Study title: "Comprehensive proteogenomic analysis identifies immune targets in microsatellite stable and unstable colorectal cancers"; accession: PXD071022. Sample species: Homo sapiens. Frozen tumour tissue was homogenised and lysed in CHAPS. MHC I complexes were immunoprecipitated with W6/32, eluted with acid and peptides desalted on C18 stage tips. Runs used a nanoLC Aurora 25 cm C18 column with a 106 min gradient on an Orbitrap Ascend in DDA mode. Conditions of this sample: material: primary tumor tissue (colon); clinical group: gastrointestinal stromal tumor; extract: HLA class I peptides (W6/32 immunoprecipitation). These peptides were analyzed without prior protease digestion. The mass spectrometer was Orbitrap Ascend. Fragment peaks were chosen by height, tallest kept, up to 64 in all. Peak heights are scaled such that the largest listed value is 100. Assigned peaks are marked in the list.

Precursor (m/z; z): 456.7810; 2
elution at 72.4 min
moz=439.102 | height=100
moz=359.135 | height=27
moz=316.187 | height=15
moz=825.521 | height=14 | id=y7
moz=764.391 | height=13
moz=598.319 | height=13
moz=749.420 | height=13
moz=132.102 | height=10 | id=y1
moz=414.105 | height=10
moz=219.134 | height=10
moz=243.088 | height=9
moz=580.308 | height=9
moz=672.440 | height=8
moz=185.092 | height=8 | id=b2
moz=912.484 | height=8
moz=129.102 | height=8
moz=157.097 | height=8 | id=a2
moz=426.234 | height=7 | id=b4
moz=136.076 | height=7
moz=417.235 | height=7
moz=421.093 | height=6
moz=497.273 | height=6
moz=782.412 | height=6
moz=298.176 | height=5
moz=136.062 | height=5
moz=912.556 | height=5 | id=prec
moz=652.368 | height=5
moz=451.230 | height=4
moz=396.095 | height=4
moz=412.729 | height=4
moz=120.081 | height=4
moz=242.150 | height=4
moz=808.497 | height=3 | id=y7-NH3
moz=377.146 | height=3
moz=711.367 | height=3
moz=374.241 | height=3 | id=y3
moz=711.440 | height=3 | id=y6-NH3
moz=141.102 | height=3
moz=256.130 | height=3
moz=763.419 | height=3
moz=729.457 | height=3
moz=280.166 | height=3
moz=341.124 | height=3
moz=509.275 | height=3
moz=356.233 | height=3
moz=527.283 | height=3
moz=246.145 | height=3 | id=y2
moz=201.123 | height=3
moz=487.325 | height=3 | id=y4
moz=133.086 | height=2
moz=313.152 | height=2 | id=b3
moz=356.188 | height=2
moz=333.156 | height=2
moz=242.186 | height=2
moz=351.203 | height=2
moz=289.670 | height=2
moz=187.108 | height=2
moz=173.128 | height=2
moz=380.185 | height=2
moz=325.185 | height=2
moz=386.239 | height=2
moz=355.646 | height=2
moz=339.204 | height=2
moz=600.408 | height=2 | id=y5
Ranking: {"SPQLLKNL": 0.99}
Mods: none | Formula: C41H73N11O12 | Mass error: +3.8 ppm | Explained intensity: 16% | From protein: Dedicator of cytokinesis protein 7 (DOCK7, Q96N67) | Protein positions: 30-37 | Organism: Homo sapiens | Order not fixed by the main ion series: none